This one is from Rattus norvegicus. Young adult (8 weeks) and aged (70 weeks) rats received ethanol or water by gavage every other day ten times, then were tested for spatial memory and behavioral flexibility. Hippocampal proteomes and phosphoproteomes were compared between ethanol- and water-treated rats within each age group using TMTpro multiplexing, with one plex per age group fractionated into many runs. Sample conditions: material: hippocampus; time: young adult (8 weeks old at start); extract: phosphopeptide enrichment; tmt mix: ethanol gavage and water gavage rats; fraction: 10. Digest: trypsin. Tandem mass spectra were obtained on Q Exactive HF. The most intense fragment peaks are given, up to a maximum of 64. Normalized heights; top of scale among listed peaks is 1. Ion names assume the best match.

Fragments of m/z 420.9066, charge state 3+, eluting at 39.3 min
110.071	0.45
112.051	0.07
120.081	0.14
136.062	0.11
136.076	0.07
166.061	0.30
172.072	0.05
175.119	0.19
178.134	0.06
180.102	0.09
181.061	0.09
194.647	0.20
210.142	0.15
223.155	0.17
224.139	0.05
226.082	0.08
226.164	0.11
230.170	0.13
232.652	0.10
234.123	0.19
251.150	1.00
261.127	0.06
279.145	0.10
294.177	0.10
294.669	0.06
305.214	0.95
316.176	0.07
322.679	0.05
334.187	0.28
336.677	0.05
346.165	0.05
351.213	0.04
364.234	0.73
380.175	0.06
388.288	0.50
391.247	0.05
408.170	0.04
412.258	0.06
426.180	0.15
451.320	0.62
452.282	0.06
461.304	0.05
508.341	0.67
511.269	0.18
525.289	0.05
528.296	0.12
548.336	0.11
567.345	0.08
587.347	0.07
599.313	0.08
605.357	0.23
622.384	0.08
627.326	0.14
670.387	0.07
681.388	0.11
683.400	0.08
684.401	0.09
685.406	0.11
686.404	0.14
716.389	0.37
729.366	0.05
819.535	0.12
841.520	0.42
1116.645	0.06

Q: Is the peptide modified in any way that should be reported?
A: Yes. To report: oxidation on M4 and a TMTpro tag on K8.

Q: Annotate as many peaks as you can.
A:
y1 +K(+304.21)	451.320
y1^2	226.164
y2 +G	508.341
y3 +N	622.384
b2 +IH	251.150
b3 +L	364.234
b4 +M(+15.99)	511.269
y3-17	605.357
a2	223.155
immonium H	110.071
intact tag	305.214

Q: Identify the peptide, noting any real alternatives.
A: IHLM(+15.99)QNGK(+304.21)
Certainty: 99%

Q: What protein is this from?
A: Synaptotagmin-1 (Syt1, P21707), residues 314 to 321 (other genes whose proteins hold it: 1).